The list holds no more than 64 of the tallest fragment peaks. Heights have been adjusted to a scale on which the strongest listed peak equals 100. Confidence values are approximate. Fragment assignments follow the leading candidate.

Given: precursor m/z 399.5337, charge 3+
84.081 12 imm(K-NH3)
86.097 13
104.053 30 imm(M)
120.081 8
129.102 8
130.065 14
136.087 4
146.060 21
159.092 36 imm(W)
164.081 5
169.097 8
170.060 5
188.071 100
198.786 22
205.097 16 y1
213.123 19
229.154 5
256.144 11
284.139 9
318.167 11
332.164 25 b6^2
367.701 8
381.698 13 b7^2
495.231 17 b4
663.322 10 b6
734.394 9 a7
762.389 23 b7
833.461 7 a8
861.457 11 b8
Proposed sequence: DKNHPAVVMW
Posterior probability: 0.99
Modified residues: none
Precursor mass error: -1.3 ppm
Bond coverage: 5 of 9
Protein: Beta-glucuronidase (Gusb, P06760)
Protein positions: 433-442
Taxon: Rattus norvegicus
Neutral mass: 1195.579 Da
Specificity: one end was not made by the enzyme
Residues whose order the peaks leave open: D1-H4, P5-A6

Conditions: The origin of the sample is Rattus norvegicus. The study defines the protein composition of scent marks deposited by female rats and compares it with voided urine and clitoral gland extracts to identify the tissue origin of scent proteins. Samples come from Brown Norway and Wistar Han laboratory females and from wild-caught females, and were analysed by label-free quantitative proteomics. Sample conditions: method: nanoLC-MS/MS, data-dependent acquisition, label-free. The proteins underwent trypsin digestion.